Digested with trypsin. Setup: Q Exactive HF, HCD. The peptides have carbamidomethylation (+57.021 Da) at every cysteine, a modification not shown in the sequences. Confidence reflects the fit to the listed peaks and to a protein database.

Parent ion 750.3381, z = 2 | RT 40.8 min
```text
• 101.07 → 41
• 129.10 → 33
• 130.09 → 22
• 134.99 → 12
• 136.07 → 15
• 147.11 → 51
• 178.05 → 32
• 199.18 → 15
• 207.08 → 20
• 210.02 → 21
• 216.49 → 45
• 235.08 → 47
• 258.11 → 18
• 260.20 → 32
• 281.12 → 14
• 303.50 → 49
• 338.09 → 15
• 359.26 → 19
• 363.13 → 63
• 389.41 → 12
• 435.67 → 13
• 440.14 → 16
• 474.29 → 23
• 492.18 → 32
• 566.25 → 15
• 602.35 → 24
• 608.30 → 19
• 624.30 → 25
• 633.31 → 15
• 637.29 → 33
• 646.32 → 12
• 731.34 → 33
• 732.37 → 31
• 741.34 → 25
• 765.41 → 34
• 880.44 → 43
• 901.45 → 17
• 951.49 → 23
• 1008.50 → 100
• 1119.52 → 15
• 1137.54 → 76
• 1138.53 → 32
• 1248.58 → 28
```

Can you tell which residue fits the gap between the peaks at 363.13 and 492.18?
That is a gap of 129.05, so it matches glutamate (E) (residue mass 129.04).

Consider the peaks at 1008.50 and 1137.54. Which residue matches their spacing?
A gap of 129.04 fits glutamate (E), residue mass 129.04.

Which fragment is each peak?
147.11 y1 +K | 260.20 y2 +L | 359.26 y3 +V | 474.29 y4 +D | 602.35 y5 +Q | 765.41 y6 +Y | 880.44 y7 +D | 951.49 y8 +A | 1008.50 y9 +G | 1137.54 y10 +E | 633.31 y11(2+) +Q | 235.08 b2 +M[Oxidation]S | 363.13 b3 +Q | 492.18 b4 +E | 129.10 y1-H2O | 130.09 y1-NH3 | 1119.52 y10-H2O | 1248.58 y11-NH3 | 624.30 y11-H2O(2+) | 207.08 a2 | 741.34 prec-H2O(2+) | 258.11 int QE | 101.07 imm Q | 136.07 imm Y

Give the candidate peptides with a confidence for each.
M[Oxidation]SQEGADYQDVLK
Chance of being right: 99%
Other possibilities: nothing close

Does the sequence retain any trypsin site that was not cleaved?
None were missed.

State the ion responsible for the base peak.
The peak at m/z 1008.50 belongs to y9, i.e. the last 9 residues (GADYQDVLK), charge 1+.

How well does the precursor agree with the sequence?
The theoretical value, m/z 750.3378, yields a relative error of +0.4 ppm.